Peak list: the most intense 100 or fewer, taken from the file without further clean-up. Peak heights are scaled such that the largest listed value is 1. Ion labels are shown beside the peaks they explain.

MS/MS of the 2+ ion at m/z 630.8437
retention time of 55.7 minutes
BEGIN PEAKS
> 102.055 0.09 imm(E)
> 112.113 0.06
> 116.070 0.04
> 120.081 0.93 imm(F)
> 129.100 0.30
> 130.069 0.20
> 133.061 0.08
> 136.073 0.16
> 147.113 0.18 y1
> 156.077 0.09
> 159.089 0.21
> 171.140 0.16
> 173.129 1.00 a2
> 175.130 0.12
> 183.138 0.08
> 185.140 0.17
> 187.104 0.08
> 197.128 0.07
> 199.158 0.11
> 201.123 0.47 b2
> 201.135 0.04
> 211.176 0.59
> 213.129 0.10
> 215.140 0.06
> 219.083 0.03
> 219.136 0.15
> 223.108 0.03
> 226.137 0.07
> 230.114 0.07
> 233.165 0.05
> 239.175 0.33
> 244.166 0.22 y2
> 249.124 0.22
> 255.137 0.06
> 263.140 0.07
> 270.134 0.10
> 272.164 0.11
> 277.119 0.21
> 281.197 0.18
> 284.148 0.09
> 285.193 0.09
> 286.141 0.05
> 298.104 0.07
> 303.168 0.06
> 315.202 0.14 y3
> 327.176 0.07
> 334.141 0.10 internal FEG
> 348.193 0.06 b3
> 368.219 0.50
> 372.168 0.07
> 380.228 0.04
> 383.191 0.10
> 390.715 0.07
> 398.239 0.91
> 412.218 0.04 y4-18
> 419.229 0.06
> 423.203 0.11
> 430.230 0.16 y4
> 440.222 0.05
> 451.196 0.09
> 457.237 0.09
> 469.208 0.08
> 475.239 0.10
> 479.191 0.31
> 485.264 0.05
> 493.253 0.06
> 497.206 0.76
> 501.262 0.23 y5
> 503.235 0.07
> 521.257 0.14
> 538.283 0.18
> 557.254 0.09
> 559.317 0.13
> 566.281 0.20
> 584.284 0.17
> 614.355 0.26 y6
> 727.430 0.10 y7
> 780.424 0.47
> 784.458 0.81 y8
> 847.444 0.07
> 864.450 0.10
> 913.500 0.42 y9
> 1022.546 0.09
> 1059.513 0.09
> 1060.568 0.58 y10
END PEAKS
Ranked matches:
1. SLFEGLIADAPK, 0.70
2. SLFEGLLADAPK, 0.30
I/L variants: identical fragment masses.

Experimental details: Peptides were generated by digestion with trypsin.